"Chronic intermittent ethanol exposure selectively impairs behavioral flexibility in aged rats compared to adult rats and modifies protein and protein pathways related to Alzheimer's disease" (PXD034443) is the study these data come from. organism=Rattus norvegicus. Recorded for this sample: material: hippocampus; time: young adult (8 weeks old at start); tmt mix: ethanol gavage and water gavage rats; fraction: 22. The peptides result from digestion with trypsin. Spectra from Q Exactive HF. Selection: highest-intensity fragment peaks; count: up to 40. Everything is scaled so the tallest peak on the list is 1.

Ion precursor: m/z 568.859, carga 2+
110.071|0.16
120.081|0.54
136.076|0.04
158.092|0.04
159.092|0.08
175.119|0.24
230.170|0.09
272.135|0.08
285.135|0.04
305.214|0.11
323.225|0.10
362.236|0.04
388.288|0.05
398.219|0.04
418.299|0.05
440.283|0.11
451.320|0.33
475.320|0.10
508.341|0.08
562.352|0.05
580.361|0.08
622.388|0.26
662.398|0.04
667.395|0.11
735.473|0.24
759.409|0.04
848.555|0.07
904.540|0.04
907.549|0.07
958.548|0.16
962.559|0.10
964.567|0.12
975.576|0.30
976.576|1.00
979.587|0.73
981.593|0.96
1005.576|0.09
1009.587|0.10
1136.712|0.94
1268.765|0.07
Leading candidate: [+304.2071]-GIFLLNR
Certainty: 0.50
Alternatives: [+304.2071]-GIFILNR [0.50]
The sequence fits with Ile and with Leu.
Identified fragments, assuming the first: 175.119: y1; 662.398: y5; 362.236: b1; 475.320: b2; 622.388: b3; 735.473: b4; 848.555: b5; 158.092: y1-NH3; 272.135: y2-NH3; 1136.712: precursor; 120.081: F immonium; 305.214: tag ion